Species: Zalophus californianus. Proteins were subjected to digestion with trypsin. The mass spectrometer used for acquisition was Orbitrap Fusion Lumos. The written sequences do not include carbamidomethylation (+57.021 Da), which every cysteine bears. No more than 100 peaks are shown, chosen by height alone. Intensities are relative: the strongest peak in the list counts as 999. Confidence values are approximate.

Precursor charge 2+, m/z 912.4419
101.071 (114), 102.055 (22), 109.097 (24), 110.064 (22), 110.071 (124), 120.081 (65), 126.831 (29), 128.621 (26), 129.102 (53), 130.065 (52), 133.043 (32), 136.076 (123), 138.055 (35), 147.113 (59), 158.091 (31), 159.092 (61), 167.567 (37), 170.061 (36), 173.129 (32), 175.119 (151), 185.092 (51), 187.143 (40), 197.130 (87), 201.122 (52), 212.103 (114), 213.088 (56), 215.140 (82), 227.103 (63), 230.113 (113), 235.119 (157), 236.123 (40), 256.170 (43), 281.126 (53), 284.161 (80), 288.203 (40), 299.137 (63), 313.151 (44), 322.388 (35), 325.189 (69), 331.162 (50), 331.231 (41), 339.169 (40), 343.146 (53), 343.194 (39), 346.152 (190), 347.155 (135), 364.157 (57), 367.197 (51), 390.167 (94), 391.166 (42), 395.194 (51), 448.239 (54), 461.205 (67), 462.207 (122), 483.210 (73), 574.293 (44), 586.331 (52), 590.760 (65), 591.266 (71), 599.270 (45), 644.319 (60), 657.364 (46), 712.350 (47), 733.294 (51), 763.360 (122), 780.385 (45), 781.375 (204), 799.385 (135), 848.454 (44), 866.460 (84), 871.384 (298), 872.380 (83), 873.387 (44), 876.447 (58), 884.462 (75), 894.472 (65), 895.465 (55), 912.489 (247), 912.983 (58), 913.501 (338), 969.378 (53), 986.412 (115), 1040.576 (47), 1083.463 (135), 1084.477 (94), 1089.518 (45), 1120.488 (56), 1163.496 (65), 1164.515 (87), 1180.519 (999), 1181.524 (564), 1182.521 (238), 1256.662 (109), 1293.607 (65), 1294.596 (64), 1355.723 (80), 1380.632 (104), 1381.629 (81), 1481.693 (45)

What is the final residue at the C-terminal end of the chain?
Arginine, i.e. R.

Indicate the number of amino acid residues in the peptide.
Residue count: 15.

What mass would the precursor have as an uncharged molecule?
Neutral mass: 1822.869 Da; formula: (m/z − 1.00728) × 2.

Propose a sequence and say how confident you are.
{"LTQTSLPPDMYECLR": "high"}

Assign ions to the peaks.
101.071 imm(Q) | 102.055 imm(E) | 133.043 imm(C(cam)) | 136.076 imm(Y) | 158.091 y1-17 | 175.119 y1 | 187.143 a2 | 197.130 b2-18 | 215.140 b2 | 288.203 y2 | 313.151 internal TQT-18 | 325.189 b3-18 | 331.162 internal TQT | 343.194 b3 | 448.239 y3 | 590.760 y9^2 | 591.266 y9^2 M+1 | 871.384 y6 | 872.380 y6 M+1 | 873.387 y6 M+2 | 969.378 y7-17 | 986.412 y7 | 1083.463 y8 | 1163.496 y9-17 | 1180.519 y9 | 1181.524 y9 M+1 | 1182.521 y9 M+2 | 1293.607 y10 | 1380.632 y11 | 1381.629 y11 M+1 | 1481.693 y12

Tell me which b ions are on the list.
b2 and b3.

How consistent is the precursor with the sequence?
Computed m/z 912.4370, giving +5.4 ppm error.

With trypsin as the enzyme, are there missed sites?
Zero missed sites.